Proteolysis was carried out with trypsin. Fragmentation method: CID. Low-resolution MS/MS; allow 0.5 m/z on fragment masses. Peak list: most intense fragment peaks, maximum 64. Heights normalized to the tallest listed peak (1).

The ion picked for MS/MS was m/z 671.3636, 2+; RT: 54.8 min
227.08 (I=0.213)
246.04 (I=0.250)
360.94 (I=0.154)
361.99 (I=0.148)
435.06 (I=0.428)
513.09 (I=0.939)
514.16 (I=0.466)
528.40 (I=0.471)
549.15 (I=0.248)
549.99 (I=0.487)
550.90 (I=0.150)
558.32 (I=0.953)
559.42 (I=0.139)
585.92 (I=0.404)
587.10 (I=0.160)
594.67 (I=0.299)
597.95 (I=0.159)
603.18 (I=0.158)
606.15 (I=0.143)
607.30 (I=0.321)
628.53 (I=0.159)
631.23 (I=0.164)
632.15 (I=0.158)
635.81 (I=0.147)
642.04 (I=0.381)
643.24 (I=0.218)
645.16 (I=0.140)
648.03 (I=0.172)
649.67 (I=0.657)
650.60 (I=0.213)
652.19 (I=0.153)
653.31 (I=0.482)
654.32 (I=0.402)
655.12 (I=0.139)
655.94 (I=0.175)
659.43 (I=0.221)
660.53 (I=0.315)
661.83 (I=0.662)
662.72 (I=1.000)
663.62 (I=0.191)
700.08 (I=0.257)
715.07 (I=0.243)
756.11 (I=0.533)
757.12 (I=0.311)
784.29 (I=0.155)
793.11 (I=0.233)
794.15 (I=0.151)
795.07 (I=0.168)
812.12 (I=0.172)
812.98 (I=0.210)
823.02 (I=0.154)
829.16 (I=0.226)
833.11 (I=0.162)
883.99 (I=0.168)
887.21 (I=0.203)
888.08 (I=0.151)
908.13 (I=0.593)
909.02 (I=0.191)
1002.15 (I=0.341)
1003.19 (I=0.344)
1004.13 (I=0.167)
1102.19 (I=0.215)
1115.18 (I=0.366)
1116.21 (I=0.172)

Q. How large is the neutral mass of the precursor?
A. Take the m/z, subtract 1.00728, multiply what remains by 2, and you get 1340.713 Da.

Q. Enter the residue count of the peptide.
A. Peptide length = 12 residues.

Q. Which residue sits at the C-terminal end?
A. Arginine, i.e. R.

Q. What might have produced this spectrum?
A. {"LLLDMNEPAVAR": "99%"}

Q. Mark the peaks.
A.
558.32	y(10)^2+
513.09	y(5)
756.11	y(7)
585.92	b(5)
642.04	y(6)
1115.18	y(10)
1002.15	y(9)
757.12	y(7) M+1
700.08	b(6)
829.16	b(7)
887.21	y(8)
812.12	b(7)-17
1116.21	y(10) M+1
587.10	b(5) M+1

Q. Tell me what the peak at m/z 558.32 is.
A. Assignment for m/z 558.32: y(10)^2+, i.e. the last 10 residues (LDMNEPAVAR), charge 2+.

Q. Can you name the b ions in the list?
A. b5, b6 and b7.

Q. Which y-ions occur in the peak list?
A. y5, y6, y7, y8, y9 and y10.